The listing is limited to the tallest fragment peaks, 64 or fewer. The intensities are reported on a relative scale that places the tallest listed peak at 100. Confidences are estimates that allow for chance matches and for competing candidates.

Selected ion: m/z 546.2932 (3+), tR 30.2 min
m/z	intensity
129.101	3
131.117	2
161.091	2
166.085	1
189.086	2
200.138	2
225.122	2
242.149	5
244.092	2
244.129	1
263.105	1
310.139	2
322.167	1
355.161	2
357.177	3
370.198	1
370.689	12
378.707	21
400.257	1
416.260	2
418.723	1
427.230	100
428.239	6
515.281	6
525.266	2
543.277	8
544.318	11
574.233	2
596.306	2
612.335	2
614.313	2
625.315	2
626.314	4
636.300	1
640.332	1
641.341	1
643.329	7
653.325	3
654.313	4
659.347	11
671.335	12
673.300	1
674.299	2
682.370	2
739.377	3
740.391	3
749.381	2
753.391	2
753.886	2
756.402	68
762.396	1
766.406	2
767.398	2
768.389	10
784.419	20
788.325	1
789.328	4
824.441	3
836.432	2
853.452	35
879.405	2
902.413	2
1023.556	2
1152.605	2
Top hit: IQDKEGIPPDQQRL
Estimated confidence: almost certain
Modifications: none
Formula: C70H117N21O24
Calculated mass: 1635.8580 Da
Explained intensity: 76%
Observed mass: 1635.858 Da
Order not fixed by the main ion series: Q12-R13
Peak assignments:
129.101	3	unassigned
131.117	2	unassigned
161.091	2	unassigned
166.085	1	unassigned
189.086	2	unassigned
200.138	2	unassigned
225.122	2	b2-NH3
242.149	5	b2
244.092	2	internal-QD
244.129	1	internal-DK
263.105	1	unassigned
310.139	2	internal-PPD
322.167	1	unassigned
355.161	2	unassigned
357.177	3	b3
370.198	1	unassigned
370.689	12	unassigned
378.707	21	y6++
400.257	1	unassigned
416.260	2	y3
418.723	1	y7-NH3++
427.230	100	y7++
428.239	6	unassigned
515.281	6	unassigned
525.266	2	unassigned
543.277	8	unassigned
544.318	11	y4
574.233	2	unassigned
596.306	2	b5-H2O
612.335	2	unassigned
614.313	2	b5
625.315	2	unassigned
626.314	4	unassigned
636.300	1	unassigned
640.332	1	unassigned
641.341	1	y5-H2O
643.329	7	unassigned
653.325	3	b6-H2O
654.313	4	b6-NH3
659.347	11	y5
671.335	12	b6
673.300	1	unassigned
674.299	2	unassigned
682.370	2	unassigned
739.377	3	y6-NH3
740.391	3	unassigned
749.381	2	unassigned
753.391	2	b13++
753.886	2	y13-NH3++
756.402	68	y6
762.396	1	y13++
766.406	2	b7-H2O
767.398	2	b7-NH3
768.389	10	unassigned
784.419	20	b7
788.325	1	unassigned
789.328	4	unassigned
824.441	3	unassigned
836.432	2	y7-NH3
853.452	35	y7
879.405	2	unassigned
902.413	2	unassigned
1023.556	2	y9
1152.605	2	y10

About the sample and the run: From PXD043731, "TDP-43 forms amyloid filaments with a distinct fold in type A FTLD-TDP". This sample is of Homo sapiens origin. Proteins were subjected to digestion with chymotrypsin. MS2 spectra: HCD, acquired on Orbitrap Eclipse.